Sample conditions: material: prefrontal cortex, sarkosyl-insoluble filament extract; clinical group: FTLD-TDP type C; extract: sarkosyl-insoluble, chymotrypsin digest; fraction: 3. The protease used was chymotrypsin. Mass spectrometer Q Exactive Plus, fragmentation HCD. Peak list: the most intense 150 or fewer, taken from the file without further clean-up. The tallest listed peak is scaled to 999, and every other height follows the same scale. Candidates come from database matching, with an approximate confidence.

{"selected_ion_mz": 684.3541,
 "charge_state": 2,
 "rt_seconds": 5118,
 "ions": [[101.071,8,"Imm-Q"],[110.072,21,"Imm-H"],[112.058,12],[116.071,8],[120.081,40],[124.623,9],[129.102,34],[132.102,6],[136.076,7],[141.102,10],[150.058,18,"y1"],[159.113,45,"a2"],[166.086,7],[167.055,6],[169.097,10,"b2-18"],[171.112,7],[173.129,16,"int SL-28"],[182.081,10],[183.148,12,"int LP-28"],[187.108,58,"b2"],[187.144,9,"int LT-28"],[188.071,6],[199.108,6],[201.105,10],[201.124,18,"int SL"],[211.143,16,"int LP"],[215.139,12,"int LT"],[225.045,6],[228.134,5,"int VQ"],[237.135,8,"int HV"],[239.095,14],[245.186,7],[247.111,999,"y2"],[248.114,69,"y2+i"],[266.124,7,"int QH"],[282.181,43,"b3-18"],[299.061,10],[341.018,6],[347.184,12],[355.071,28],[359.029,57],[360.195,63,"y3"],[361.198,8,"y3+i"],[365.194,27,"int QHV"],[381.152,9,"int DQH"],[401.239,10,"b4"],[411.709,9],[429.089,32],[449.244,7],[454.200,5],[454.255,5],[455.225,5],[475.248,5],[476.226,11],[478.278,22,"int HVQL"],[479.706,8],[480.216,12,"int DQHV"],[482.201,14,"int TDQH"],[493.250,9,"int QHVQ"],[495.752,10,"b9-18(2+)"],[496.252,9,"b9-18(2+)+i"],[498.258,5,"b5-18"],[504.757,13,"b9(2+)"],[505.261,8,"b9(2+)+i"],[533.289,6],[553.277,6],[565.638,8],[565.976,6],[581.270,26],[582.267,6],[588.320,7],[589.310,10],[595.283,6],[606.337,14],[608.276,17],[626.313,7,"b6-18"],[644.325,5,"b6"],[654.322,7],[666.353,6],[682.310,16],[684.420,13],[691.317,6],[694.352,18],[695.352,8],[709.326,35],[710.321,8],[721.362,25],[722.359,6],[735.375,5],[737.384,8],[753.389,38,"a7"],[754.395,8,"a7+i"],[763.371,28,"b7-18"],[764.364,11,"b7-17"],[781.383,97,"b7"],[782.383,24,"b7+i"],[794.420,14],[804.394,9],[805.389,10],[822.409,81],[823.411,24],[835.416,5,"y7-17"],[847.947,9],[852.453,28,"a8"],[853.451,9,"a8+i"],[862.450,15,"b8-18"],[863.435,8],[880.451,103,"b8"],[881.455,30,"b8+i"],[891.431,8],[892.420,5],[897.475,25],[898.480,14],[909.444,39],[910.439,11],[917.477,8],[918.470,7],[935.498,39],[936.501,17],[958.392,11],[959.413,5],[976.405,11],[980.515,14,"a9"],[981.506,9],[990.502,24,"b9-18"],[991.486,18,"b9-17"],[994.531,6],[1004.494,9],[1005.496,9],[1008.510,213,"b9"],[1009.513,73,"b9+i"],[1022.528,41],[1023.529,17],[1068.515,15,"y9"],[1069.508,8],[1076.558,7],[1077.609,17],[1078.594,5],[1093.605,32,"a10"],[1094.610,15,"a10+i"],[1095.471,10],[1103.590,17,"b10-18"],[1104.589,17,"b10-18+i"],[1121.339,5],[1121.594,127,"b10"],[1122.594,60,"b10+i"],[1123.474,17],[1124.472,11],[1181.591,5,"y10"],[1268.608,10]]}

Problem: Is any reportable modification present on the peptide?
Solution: No, none to report.

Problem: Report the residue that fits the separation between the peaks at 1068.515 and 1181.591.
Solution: Delta = 113.076; match: leucine or isoleucine (L/I) (residue mass 113.084).

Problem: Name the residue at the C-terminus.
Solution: Methionine, M.

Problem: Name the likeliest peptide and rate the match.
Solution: VSLTDQHVQLPM (confidence 0.99)

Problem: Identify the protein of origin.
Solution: 3-ketoacyl-CoA thiolase, mitochondrial (ACAA2, P42765), residues 150 to 161.

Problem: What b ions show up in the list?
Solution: b2, b4, b6, b7, b8, b9 and b10.

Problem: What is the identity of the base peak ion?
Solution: Peak at m/z 247.111, assigned y2: the last 2 residues (PM), charge 1+.

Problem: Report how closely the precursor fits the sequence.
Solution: From the calculated m/z, 684.3530, an error of +1.6 ppm follows.